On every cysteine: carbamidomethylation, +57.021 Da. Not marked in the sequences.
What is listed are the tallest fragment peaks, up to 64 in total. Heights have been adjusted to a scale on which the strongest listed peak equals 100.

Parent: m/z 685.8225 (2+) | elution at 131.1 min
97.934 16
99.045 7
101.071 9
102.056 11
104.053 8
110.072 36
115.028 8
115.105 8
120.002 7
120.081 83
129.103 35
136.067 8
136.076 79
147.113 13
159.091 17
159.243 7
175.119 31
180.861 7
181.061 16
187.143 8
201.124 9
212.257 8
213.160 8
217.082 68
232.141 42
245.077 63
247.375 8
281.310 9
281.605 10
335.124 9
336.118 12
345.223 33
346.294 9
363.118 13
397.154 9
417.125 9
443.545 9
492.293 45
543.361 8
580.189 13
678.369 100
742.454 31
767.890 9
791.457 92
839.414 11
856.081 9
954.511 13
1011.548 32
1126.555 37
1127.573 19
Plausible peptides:
* DEDGYLWFIGR (prob. 0.99)
Mods: none
Calculated mass: 1369.6303 Da
Precursor error: +0.1 ppm
Share of listed intensity explained: 67%
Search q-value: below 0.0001
Stretches of unproven order: D1-E2
Peak annotations: Imm-E at 102.056, Imm-F at 120.081, Imm-Y at 136.076, Imm-W at 159.091, y1 at 175.119, a2 at 217.082, y2 at 232.141, b2 at 245.077, internal-DGY at 336.118, y3 at 345.223, b4 at 417.125, y4 at 492.293, b5 at 580.189, y5 at 678.369, y6 at 791.457, y7 at 954.511, y8 at 1011.548, y9 at 1126.555

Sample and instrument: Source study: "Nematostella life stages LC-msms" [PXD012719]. Organism(s): Nematostella vectensis. The peptides result from digestion with trypsin. For these measurements the instrument was Q Exactive and fragmentation was done by HCD.